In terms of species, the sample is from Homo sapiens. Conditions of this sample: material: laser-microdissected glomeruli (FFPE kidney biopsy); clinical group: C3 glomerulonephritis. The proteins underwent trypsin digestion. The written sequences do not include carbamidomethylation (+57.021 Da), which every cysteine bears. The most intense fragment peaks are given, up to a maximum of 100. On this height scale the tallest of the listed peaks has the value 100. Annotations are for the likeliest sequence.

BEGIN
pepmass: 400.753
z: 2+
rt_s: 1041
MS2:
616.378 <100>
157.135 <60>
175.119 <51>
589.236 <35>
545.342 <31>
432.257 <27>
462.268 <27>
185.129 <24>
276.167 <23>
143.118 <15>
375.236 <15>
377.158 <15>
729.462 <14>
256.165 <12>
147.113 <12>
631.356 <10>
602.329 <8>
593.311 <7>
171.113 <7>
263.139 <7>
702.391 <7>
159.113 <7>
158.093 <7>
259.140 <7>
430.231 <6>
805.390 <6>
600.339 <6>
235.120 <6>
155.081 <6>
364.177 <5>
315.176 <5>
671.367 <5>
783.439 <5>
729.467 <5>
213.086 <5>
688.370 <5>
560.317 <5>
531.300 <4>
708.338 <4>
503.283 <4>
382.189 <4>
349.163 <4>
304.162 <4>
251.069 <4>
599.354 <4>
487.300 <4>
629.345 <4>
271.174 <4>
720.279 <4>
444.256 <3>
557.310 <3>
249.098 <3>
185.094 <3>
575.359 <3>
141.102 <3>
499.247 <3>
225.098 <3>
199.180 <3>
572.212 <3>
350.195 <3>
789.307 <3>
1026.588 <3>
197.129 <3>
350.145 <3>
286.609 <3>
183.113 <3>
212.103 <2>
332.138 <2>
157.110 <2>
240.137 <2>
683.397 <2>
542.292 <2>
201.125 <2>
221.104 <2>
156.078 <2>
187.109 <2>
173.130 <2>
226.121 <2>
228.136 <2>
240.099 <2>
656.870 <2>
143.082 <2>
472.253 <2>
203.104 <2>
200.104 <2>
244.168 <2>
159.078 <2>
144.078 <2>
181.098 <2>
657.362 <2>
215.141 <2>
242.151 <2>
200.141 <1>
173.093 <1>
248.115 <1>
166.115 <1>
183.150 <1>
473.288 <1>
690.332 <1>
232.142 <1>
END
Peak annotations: 157.135 a2 | 158.093 y1-17 | 175.119 y1 | 185.129 b2 | 256.165 b3 | 304.162 y2 | 432.257 y3 | 545.342 y4 | 599.354 y5-17 | 616.378 y5 | 729.462 y6
Proposed peptide: ALAIKER
Confidence: 0.99
Elemental formula: C35H65N11O10
Calculated mass: 799.4916 Da
Intensity explained: 44%
Backbone bonds with an ion: 6 of 6
Protein: Neprilysin (MME, P08473)
Protein positions: 473-479
Species: Homo sapiens
Measured neutral mass: 799.491 Da